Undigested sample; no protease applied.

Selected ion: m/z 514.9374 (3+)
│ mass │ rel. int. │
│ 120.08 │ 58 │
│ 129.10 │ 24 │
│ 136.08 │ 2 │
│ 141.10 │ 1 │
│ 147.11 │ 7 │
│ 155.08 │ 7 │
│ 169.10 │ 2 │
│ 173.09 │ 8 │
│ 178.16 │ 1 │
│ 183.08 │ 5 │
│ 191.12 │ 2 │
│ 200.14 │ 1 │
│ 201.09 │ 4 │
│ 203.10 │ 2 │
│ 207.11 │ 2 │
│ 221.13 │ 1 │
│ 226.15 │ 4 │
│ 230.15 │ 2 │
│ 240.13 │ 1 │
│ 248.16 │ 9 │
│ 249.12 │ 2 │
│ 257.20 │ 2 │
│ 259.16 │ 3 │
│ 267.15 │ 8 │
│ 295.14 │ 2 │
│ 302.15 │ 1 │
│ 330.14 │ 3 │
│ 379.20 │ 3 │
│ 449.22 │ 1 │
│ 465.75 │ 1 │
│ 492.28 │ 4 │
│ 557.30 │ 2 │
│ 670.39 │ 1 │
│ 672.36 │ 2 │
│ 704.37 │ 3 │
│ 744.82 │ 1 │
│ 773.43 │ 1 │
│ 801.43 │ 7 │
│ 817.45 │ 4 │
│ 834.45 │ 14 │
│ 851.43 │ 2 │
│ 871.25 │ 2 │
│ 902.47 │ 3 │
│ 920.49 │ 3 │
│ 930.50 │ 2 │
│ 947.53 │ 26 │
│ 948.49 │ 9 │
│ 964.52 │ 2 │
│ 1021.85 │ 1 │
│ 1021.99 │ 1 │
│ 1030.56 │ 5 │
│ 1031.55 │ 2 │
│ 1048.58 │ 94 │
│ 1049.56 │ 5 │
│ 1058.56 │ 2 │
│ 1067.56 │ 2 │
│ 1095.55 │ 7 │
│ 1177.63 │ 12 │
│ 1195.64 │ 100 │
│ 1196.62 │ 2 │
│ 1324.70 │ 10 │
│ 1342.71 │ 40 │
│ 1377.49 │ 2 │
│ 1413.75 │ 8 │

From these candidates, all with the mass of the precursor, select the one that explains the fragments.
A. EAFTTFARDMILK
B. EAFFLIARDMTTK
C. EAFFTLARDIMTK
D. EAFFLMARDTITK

Best fit: C
Ion matches (b and y): 5 for A, 7 for B, 11 for C and 7 for D.

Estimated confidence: 0.99
Fragment ions: 120.08 -> imm F; 129.10 -> y1-H2O; 147.11 -> y1; 173.09 -> a2; 183.08 -> b2-H2O; 201.09 -> b2; 221.13 -> int. FT-CO; 230.15 -> y2-H2O; 248.16 -> y2; 249.12 -> int. FT; 267.15 -> int. FF-CO; 295.14 -> int. FF; 330.14 -> b3-H2O; 379.20 -> y3; 465.75 -> y8-NH3^2+; 492.28 -> y4; 834.45 -> y7; 930.50 -> y8-NH3; 947.53 -> y8; 1030.56 -> y9-H2O; 1031.55 -> y9-NH3; 1048.58 -> y9; 1177.63 -> y10-H2O; 1195.64 -> y10; 1324.70 -> y11-H2O; 1342.71 -> y11; 1413.75 -> y12